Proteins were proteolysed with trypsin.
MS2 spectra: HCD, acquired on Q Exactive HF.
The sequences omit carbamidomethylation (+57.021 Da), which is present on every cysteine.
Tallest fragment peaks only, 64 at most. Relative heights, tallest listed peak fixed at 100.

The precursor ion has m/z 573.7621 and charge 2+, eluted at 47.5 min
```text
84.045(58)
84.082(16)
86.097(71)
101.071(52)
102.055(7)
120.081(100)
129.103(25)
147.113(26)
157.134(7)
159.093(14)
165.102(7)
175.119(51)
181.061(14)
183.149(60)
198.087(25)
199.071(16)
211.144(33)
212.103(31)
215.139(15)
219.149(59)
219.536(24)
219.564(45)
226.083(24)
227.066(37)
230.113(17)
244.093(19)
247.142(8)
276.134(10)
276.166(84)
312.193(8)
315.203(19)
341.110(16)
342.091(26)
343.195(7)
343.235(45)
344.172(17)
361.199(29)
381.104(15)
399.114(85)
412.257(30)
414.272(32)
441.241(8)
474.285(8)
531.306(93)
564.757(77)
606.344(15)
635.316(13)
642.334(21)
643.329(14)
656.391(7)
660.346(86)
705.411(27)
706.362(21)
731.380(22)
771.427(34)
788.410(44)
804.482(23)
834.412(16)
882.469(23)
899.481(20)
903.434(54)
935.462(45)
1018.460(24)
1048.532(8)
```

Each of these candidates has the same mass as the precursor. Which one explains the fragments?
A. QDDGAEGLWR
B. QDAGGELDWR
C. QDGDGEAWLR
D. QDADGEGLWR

Chosen: A (QDDGAEGLWR). b and y ion matches: 10 for A, 5 for B, 6 for C and 8 for D.

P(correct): 99%
Identified fragments: 175.119 is y1, 361.199 is y2, 474.285 is y3, 531.306 is y4, 660.346 is y5, 731.380 is y6, 788.410 is y7, 903.434 is y8, 1018.460 is y9, 244.093 is b2, 344.172 is y2-NH3, 642.334 is y5-H2O, 226.083 is b2-H2O, 227.066 is b2-NH3, 341.110 is b3-H2O, 342.091 is b3-NH3, 399.114 is b4-NH3, 101.071 is a1, 564.757 is precursor-H2O^2, 84.045 is immonium E-H2O, 86.097 is immonium L/I, 102.055 is immonium E, 159.093 is immonium W
Another precursor seems to contribute: VFQDEIAPVK/2 at m/z 573.31, with 147.113 is y1, 343.235 is y3, 414.272 is y4, 771.427 is y7, 899.481 is y8